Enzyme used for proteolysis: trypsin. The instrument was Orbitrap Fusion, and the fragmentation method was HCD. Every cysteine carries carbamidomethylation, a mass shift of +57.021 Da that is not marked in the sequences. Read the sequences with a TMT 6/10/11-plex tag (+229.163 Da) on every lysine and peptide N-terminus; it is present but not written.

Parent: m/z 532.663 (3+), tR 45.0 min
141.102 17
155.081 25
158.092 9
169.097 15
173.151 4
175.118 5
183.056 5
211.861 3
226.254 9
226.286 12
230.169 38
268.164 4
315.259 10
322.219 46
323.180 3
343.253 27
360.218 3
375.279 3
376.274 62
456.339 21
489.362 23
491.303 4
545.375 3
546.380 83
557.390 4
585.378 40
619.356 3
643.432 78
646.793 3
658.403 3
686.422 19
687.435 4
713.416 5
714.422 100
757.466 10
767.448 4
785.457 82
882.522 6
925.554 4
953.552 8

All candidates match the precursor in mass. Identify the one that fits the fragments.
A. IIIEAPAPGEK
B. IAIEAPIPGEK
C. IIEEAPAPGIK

Option C, IIEEAPAPGIK.

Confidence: firm
Annotated peaks: {"internal AP-CO": 141.10, "internal PG": 155.08, "internal AP": 169.10, "intact tag": 230.17, "internal PGI": 268.16, "a1": 315.26, "y4 2+": 322.22, "b1": 343.25, "y1": 376.27, "b2": 456.34, "y2": 489.36, "y3": 546.38, "a3": 557.39, "b3": 585.38, "y4": 643.43, "b4": 714.42, "a5": 757.47, "b5-H2O": 767.45, "b5": 785.46, "b6": 882.52, "a7": 925.55, "b7": 953.55}